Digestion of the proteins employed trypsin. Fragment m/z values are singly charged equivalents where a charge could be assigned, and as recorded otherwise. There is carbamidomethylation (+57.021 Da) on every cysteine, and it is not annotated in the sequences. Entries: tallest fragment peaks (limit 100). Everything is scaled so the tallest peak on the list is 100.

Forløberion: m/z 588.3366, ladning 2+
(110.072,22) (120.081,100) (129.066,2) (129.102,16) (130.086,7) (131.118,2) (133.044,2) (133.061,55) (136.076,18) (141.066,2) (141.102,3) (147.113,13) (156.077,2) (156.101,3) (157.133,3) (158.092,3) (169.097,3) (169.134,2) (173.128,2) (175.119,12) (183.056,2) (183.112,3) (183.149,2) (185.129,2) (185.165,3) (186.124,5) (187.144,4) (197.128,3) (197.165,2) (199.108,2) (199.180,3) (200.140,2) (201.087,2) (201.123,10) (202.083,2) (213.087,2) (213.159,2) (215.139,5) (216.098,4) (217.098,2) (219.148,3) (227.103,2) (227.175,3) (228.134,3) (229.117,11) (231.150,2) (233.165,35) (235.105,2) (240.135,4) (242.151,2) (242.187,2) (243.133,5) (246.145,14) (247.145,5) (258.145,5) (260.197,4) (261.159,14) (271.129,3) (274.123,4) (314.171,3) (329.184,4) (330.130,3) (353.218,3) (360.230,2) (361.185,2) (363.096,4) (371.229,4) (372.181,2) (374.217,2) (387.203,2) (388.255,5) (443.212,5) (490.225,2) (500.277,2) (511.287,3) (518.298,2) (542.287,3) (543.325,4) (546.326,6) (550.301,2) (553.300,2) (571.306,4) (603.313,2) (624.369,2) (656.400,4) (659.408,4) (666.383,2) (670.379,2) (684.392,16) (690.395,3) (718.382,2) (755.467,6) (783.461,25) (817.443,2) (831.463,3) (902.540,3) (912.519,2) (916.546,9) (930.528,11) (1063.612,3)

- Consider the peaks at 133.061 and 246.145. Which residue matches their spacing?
  Difference 113.084, in line with leucine or isoleucine (L/I) (residue mass 113.084).

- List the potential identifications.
  1) KLEEALVFLN - 99%

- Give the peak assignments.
  120.081 (imm F); 133.061 (y1); 157.133 (int. AL-CO); 185.129 (int. AL); 185.165 (int. LV-CO); 201.087 (int. EA); 213.159 (int. LV); 215.139 (int. LE-CO); 219.148 (int. VF-CO); 228.134 (y2-H2O); 229.117 (y2-NH3); 233.165 (int. FL-CO); 242.187 (b2); 243.133 (int. LE); 246.145 (y2); 247.145 (int. VF); 261.159 (int. FL); 314.171 (int. EAL); 330.130 (int. EEA); 353.218 (b3-H2O); 360.230 (int. LVF); 371.229 (b3); 443.212 (int. LEEA); 500.277 (b4); 553.300 (b5-H2O); 571.306 (b5); 656.400 (a6); 666.383 (b6-H2O); 684.392 (b6); 755.467 (a7); 783.461 (b7); 902.540 (a8); 912.519 (b8-H2O); 930.528 (b8)

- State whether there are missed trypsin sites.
  1, namely after K1.